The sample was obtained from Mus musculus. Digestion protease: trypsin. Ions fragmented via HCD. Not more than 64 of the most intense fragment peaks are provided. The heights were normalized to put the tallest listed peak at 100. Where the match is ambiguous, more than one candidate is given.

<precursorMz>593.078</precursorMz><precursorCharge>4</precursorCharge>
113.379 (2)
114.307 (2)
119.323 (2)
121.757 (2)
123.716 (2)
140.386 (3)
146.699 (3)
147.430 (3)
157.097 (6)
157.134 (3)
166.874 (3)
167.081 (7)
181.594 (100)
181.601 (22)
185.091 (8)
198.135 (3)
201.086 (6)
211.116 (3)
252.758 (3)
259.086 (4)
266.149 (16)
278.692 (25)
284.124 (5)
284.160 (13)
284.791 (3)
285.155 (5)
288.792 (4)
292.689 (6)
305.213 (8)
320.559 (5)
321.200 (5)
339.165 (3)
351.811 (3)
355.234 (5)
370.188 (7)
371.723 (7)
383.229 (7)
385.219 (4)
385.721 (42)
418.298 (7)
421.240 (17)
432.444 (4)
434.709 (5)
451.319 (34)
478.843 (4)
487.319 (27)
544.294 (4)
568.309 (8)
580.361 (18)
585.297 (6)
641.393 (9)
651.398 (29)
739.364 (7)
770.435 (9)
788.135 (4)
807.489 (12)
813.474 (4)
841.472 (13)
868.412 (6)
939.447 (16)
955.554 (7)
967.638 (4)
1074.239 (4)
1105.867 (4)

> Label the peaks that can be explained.
m/z 266.149: int(PSV-H2O)
m/z 284.124: int(PGE)
m/z 284.160: int(PSV)
m/z 285.155: int(VQG)
m/z 305.213: intact tag
m/z 383.229: int(PSVV)
m/z 418.298: b1
m/z 451.319: y1
m/z 487.319: b2-H3PO4
m/z 568.309: int(PSVVQG)
m/z 580.361: y2
m/z 585.297: b2
m/z 641.393: b4-H3PO4
m/z 651.398: y3
m/z 739.364: b4
m/z 770.435: b5-H3PO4
m/z 807.489: y5
m/z 841.472: b6-H3PO4
m/z 868.412: b5
m/z 939.447: b6

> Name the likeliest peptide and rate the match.
1. (tmtpro)-LS(ph)PGEALPSVVQGVAEK(tmtpro) [99%]

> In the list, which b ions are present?
b1, b2, b4, b5 and b6.